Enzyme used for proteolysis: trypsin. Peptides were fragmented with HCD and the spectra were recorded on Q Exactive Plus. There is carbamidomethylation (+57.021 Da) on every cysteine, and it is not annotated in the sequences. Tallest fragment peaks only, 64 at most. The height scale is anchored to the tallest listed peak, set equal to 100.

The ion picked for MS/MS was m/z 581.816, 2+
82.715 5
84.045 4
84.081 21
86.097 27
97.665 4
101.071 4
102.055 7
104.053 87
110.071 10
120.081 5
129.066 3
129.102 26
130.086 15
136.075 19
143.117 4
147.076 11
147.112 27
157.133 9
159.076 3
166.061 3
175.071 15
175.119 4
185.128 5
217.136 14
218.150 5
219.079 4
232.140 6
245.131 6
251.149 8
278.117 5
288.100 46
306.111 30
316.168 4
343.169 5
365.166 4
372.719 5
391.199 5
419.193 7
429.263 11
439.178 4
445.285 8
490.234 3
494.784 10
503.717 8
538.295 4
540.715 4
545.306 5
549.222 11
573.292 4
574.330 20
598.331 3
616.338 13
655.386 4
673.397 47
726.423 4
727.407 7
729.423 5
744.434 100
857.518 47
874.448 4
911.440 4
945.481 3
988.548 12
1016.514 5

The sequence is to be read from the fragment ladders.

The 2+ precursor ion, m/z 581.816, has neutral mass 1161.617 Da.

The y ions, taken from the C-terminus, build up from water plus a proton (19.018):
y1 147.112: +128.094 = K
y2 218.150: +71.038 = A
y4 445.285: +227.135 = tentatively A + R, or L/I + N, or Q + V, order unknown
y5 574.330: +129.045 = E
y6 673.397: +99.067 = V
y7 744.434: +71.037 = A
y8 857.518: +113.084 = L/I
y9 988.548: +131.030 = M
Subtract the last y ion from the whole peptide (MH+): 174.08 = a gap consistent with S + S

b series, N-terminal residue first, counted from a proton (1.007):
b2 175.071: +174.064 = a gap consistent with S + S
b3 306.111: +131.040 = M
b4 419.193: +113.082 = L/I
b5 490.234: +71.041 = A
b? 874.448: +384.214 = a gap, left open
b? 945.481: +71.033 = A
b? 1016.514: +71.033 = A
(MH+ - H2O) less the final b ion: 128.10 = K

Joining the ladders at b 874.448 and y 445.285: 156.10 = R

These singly charged ions give only part of the sequence: {174.064}MLAVERAAK. L stands for leucine or isoleucine, which have the same mass.

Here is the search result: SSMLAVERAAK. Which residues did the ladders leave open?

The gap of 174.064 is SS, calculated 174.064.
Calculated mass 1161.618 Da; observed 1161.617 Da.

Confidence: almost certain
Peak identities:
84.045,imm(E-H2O)
84.081,imm(K-NH3)
86.097,imm(L/I)
102.055,imm(E)
104.053,imm(M)
129.102,y1-H2O
130.086,y1-NH3
147.076,a2
147.112,y1
157.133,internal-LA-CO
175.071,b2
185.128,internal-LA
217.136,internal-ML-CO
218.150,y2
219.079,internal-SM
245.131,internal-ML
278.117,a3
288.100,b3-H2O
306.111,b3
316.168,internal-MLA
372.719,y7++
391.199,a4
419.193,b4
429.263,y8++
445.285,y4
490.234,b5
494.784,y9++
538.295,y10++
574.330,y5
655.386,y6-H2O
673.397,y6
726.423,y7-H2O
727.407,y7-NH3
744.434,y7
857.518,y8
874.448,b8
945.481,b9
988.548,y9
1016.514,b10